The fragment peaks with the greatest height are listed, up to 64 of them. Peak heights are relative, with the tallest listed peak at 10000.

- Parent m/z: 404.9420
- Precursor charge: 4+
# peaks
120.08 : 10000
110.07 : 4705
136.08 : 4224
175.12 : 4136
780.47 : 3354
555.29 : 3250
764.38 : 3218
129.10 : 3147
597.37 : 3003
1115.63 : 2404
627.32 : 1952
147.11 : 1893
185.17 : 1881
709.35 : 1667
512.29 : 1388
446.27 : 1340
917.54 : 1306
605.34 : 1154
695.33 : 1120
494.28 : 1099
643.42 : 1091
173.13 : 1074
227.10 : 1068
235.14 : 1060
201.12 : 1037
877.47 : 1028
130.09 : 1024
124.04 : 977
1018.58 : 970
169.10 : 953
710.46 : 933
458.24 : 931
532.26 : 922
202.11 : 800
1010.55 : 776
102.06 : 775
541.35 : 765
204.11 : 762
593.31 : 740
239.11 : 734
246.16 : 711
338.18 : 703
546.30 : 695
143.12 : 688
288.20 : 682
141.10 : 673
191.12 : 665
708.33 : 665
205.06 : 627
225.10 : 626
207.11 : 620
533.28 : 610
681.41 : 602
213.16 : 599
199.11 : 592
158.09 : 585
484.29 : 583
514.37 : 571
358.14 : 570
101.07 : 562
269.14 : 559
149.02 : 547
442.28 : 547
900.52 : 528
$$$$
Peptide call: QGANDVGEDKELDAR
Probability correct: 50%
Other candidates: EC(cam)PDEEEDVLLLR (20%)
The evidence is split between these peptides.
Measured neutral mass: 1615.739 Da
Fragment assignments, assuming the first:
* 175.12 = y1
* 102.06 = imm. E
* 239.11 = b3-H2O
* 246.16 = y2
* 158.09 = a2
* 101.07 = a1

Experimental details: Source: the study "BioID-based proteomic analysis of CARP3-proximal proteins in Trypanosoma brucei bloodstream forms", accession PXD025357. Sample source (organism): Trypanosoma brucei. Sample details: material: cells; time: bloodstream form. Enzymatic digestion was performed using trypsin. Mass spectrometer used: Q Exactive. These are deconvoluted peaks, so an ion of higher charge, the precursor included, can appear at its 1+ m/z.